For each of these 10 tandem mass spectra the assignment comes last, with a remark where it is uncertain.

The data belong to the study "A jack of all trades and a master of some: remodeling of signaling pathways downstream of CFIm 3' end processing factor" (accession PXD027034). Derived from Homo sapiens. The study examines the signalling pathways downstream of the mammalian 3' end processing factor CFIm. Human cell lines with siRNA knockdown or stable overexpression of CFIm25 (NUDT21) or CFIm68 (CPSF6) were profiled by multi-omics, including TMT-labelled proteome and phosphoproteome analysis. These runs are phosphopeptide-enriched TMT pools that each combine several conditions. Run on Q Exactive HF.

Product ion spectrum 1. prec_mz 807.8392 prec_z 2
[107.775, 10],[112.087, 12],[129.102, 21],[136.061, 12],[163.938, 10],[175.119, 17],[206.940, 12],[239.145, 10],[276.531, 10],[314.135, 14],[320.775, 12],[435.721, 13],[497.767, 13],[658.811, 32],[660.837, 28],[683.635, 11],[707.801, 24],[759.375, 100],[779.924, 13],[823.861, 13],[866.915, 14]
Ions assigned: none
Leading candidate: no peptide assigned

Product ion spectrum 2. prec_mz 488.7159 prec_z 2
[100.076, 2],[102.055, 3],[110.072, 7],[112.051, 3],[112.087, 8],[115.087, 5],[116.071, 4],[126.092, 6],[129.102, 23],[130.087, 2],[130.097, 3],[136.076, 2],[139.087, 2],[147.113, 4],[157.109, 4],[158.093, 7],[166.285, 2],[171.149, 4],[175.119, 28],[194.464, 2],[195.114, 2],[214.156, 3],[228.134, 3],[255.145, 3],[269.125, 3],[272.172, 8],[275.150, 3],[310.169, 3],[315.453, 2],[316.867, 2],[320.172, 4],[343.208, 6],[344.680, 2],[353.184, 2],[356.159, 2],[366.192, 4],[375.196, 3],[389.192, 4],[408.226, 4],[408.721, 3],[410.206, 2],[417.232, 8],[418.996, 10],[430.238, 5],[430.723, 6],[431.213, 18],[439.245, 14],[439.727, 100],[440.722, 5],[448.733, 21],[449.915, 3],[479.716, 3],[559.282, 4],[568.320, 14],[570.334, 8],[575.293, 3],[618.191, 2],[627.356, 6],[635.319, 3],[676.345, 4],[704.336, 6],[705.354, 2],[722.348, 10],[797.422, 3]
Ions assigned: y1 (175.119), y2 (272.172), y3 (343.208), b2 (195.114), y1-H2O (157.109), y1-NH3 (158.093), y2-NH3 (255.145), b8-H3PO4 (704.336), prec-H3PO4²⁺ (439.727), prec-H2O²⁺ (479.716), imm(R-NH3) (112.087)
Leading candidate: PPS[Phospho]GSQAPR
Posterior probability: 80%
Could also be: PPSGS[Phospho]QAPR [20%]
From protein: Structure-specific endonuclease subunit SLX4 (SLX4, Q8IY92) | Position in protein: 111-119

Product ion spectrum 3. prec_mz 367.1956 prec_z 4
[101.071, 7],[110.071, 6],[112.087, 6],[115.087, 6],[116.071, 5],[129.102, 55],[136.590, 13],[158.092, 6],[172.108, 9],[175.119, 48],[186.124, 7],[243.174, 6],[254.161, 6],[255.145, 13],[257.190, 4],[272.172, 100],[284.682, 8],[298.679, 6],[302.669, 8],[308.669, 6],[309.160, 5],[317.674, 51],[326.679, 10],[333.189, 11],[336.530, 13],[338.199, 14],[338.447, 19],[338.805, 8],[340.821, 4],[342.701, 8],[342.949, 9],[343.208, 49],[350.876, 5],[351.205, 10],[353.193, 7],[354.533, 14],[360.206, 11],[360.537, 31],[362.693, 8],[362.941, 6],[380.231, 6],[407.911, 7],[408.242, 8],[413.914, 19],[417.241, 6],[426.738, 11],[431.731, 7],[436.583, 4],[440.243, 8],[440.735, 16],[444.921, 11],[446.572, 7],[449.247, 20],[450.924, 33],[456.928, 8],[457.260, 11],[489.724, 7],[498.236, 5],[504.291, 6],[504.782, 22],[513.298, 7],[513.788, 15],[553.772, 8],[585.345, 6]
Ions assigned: none
Leading candidate: no confident match

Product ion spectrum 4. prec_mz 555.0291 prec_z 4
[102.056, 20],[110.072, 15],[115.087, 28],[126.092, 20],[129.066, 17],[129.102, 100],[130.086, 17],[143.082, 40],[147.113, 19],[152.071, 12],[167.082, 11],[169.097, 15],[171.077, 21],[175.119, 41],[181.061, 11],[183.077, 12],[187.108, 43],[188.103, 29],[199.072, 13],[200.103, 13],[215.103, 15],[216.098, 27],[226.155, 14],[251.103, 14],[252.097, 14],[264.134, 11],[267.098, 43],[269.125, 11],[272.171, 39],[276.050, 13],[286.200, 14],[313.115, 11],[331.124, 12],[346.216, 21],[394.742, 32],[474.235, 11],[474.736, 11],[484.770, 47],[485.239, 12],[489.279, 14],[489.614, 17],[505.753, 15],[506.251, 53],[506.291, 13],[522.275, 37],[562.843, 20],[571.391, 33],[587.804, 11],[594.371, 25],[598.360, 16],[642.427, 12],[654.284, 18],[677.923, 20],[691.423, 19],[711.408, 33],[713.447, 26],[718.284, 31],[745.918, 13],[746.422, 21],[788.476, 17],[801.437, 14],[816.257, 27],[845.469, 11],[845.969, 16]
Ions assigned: y1 (147.113), y5 (571.391), y5²⁺ (286.200), y6 (642.427), y10²⁺ (562.843), y11²⁺ (598.360), y13²⁺ (711.408), b2 (216.098), b3 (331.124), y1-H2O (129.102), y1-NH3 (130.086), y14-H3PO4²⁺ (745.918), y16-H3PO4²⁺ (845.469), b2-NH3 (199.072), b3-H2O (313.115), a2 (188.103), imm(E) (102.056), y14-H3PO4²⁺ iso1 (746.422), y16-H3PO4²⁺ iso1 (845.969)
Leading candidate: NTDVAQS[Phospho]PEAPKQEAPAKKK
Posterior probability: 99%
Could also be: nothing close
Precursor mass error: +1.6 ppm | Explained intensity: 31% | From protein: Ribosome-binding protein 1 (RRBP1, Q9P2E9) | Position in protein: 609-628 | Order not shown by the fragments: N1-T2, V4-S7, P8-E9, P11-E14, P16-K19

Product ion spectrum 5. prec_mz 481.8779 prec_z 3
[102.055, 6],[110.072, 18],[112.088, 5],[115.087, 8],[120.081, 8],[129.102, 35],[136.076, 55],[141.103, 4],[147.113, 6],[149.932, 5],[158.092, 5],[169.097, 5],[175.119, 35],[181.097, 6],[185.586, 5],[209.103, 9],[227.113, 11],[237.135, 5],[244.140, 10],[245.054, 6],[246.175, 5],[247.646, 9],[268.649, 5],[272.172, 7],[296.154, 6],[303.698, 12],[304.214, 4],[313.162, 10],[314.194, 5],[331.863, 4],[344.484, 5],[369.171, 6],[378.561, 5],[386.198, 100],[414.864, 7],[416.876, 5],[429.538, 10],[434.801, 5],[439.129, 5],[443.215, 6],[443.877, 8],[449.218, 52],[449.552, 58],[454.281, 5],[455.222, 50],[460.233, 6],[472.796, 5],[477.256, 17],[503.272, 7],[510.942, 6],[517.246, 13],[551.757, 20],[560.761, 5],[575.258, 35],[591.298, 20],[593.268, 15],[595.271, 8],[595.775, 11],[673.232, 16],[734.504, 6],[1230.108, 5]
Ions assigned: y1 (175.119), y3²⁺ (247.646), y5²⁺ (386.198), y7²⁺ (517.246), b2 (244.140), b5 (673.232), y1-NH3 (158.092), y2-NH3 (314.194), y3-NH3 (477.256), y4-NH3 (591.298), y4-NH3²⁺ (296.154), y8-H3PO4²⁺ (551.757), b2-NH3 (227.113), b3-H3PO4 (313.162), b4-H3PO4 (460.233), b5-H3PO4 (575.258), prec-H3PO4³⁺ (449.218), imm(R-NH3) (112.088), imm(F) (120.081), imm(Y) (136.076), prec-H3PO4³⁺ iso1 (449.552)
Leading candidate: SRS[Phospho]FDYNYRR
Posterior probability: 99%
Could also be: nothing close
Precursor mass error: +1.8 ppm | Explained intensity: 59% | From protein: Serine/arginine-rich splicing factor 10 (SRSF10, O75494) | Position in protein: 131-140 | Order not shown by the fragments: S1-R2, F4-D5, Y6-N7, Y8-R9

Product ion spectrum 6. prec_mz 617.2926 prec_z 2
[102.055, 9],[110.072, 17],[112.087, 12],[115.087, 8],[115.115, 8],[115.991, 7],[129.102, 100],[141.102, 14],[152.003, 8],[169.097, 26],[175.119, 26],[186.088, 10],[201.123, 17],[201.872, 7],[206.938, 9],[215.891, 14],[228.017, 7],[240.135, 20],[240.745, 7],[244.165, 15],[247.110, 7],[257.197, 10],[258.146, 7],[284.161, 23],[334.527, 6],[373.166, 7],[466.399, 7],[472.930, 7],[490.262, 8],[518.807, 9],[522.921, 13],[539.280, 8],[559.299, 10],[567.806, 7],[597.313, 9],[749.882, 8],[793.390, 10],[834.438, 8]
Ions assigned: none
Leading candidate: no confident match

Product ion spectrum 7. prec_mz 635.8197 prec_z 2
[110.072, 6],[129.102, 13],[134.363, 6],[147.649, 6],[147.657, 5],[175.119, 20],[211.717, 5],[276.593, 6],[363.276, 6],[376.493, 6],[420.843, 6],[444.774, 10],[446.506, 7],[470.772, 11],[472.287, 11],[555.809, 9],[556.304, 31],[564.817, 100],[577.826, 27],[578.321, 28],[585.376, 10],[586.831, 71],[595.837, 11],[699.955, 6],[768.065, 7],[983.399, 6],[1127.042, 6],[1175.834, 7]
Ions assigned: y1 (175.119), y4 (472.287), y5 (585.376), y7²⁺ (444.774), prec-H3PO4²⁺ (586.831)
Leading candidate: NTS[Phospho]FRLPSLR
Posterior probability: 50%
Could also be: NT[Phospho]SFRLPSLR [50%]
From protein: Ras GTPase-activating protein nGAP (RASAL2, Q9UJF2) | Position in protein: 63-72

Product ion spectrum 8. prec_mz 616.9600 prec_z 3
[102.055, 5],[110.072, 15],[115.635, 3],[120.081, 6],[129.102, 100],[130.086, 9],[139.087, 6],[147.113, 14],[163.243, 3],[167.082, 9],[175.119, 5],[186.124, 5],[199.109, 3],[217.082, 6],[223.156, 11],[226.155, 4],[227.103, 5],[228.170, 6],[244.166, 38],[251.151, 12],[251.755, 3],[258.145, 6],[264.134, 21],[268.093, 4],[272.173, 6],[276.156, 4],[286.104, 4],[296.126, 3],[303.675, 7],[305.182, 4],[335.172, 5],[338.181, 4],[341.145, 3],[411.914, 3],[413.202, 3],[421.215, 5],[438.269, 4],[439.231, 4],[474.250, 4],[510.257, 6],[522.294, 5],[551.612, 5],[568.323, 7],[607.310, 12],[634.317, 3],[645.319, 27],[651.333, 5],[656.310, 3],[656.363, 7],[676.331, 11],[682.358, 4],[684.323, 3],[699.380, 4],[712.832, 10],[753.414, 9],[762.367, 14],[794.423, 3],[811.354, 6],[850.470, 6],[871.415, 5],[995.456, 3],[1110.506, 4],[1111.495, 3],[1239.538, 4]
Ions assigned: y1 (147.113), y2 (276.156), y4 (522.294), y5 (651.333), y14²⁺ (811.354), b2 (228.170), y1-H2O (129.102), y1-NH3 (130.086), y2-H2O (258.145), y5-NH3 (634.317), y9-H3PO4 (995.456), y10-H3PO4 (1110.506), y11-H3PO4 (1239.538), y12-H3PO4²⁺ (684.323), y13-H3PO4²⁺ (712.832), y14-H3PO4²⁺ (762.367), imm(E) (102.055), imm(F) (120.081), y10-H3PO4 iso1 (1111.495)
Leading candidate: VKVGKEDSSS[Phospho]TEFVEK
Posterior probability: 30%
Could also be: VKVGKEDSS[Phospho]STEFVEK [30%]; VKVGKEDS[Phospho]SSTEFVEK [20%]; VKVGKEDSSST[Phospho]EFVEK [15%]
From protein: Sorting nexin-2 (SNX2, O60749) | Position in protein: 219-234

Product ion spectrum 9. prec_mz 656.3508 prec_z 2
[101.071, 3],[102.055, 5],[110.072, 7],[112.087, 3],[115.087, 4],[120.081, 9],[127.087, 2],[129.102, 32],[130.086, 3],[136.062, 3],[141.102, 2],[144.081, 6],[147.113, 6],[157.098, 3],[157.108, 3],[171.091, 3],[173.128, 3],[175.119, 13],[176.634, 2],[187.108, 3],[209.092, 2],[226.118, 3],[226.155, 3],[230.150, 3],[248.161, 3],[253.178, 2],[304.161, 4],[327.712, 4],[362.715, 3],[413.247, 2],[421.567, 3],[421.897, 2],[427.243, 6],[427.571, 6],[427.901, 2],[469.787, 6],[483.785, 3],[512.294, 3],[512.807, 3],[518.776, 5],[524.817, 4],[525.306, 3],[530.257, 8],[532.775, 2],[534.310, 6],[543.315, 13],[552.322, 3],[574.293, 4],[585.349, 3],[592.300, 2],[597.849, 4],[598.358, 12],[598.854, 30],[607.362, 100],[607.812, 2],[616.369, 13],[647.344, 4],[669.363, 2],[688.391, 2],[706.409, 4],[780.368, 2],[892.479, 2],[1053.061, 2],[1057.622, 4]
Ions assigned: none
Leading candidate: not identified

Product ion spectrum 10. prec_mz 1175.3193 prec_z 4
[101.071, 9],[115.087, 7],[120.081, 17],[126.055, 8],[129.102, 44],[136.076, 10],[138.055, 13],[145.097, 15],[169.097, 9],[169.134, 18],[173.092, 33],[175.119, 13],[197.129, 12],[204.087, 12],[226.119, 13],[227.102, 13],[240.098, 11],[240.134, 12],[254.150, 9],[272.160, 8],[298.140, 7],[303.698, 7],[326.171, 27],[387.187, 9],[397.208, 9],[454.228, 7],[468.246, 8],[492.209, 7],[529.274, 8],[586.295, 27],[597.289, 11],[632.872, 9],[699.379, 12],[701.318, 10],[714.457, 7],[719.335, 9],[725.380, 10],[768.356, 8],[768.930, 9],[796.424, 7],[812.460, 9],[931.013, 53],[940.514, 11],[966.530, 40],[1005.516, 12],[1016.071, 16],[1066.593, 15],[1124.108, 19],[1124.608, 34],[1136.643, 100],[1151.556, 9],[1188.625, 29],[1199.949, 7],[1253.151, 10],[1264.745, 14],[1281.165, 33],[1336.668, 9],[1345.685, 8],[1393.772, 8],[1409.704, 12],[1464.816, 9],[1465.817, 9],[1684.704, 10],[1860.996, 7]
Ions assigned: y1 (175.119), y5 (529.274), y6 (586.295), y7 (699.379), y8 (812.460), y10 (940.514), y12 (1136.643), y13 (1264.745), y13²⁺ (632.872), y14 (1393.772), y15 (1464.816), y19²⁺ (931.013), y20²⁺ (966.530), y21²⁺ (1016.071), y22²⁺ (1066.593), y23²⁺ (1124.108), y24²⁺ (1188.625), y26²⁺ (1281.165), y28²⁺ (1409.704), y30³⁺ (1005.516), b2 (173.092), b3 (272.160), b4 (387.187), b7 (719.335), b15 (1684.704), y27-NH3²⁺ (1336.668), b3-H2O (254.150), b7-H2O (701.318), a2 (145.097), int(AP) (169.097), int(PV-CO) (169.134), int(PV) (197.129), int(PGA) (226.119), int(PE) (227.102), int(APE) (298.140), int(LDP) (326.171), int(VAPE) (397.208), int(PVEQ) (454.228), int(PEVAA) (468.246), int(FQSE) (492.209), int(PEVAAE) (597.289), imm(Q) (101.071), imm(F) (120.081), y23²⁺ iso1 (1124.608), y15 iso1 (1465.817)
Leading candidate: TAVDGFQSES[Phospho]PEKLDPVEQGQEDTVAPEVAAEKPVGALLGPGAER
Posterior probability: 90%
Could also be: TAVDGFQS[Phospho]ESPEKLDPVEQGQEDTVAPEVAAEKPVGALLGPGAER [10%]
Precursor mass error: +2.0 ppm | Explained intensity: 79% | From protein: Chromodomain Y-like protein (CDYL, Q9Y232) | Position in protein: 207-251 | Order not shown by the fragments: T1-A2, G5-Q7, S8-D15, P16-V17, E18-Q19, G20-Q21, P27-A30, P34-V35, G36-A37, P41-E44